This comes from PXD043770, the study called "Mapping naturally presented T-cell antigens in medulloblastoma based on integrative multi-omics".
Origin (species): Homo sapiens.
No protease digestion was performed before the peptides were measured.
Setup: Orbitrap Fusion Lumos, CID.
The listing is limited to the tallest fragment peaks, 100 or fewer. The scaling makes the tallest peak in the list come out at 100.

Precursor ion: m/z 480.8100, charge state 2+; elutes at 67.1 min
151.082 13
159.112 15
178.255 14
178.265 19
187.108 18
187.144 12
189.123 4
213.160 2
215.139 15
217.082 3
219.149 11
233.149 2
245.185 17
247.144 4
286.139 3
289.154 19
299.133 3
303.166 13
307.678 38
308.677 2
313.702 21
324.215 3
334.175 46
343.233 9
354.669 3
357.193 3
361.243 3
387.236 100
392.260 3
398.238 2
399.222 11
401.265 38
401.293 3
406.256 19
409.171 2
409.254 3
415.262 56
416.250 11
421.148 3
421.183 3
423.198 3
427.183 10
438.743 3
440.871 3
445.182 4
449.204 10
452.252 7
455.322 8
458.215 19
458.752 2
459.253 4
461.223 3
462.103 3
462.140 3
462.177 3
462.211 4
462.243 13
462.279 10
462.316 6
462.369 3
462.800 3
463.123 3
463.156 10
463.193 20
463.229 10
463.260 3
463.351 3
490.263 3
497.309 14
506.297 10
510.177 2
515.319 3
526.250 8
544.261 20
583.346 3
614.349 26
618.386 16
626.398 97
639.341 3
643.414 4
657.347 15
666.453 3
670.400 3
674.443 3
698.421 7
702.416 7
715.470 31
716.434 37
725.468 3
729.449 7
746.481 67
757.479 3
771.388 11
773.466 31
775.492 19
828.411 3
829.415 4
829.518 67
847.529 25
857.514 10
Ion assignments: y6 746.481; b7 829.518; b7 2+ 415.262; b6 716.434; y7 847.529; b7-H2O 2+ 406.256; y2 245.185; y5 618.386; b2 215.139; a2 187.144; b4 506.297; b3 343.233; y4 455.322; y6-NH3 729.449; b6-H2O 698.421; internal TKYP 490.263
Proposed peptide: LTKYPLLL
Estimated confidence: uncertain, 60%
Lower-ranked matches: ITKYPLLL (outside chance, 20%); ITKYPLLI (outside chance, 20%)
The I/L forms fit the peaks equally well.
Precursor neutral mass: 959.605 Da
Likely also present: EVSEVLNGL [z=2] - y2 189.123; y3 303.166; y4 416.250; y5 515.319; b5 544.261; b6 657.347; b7 771.388; b8 828.411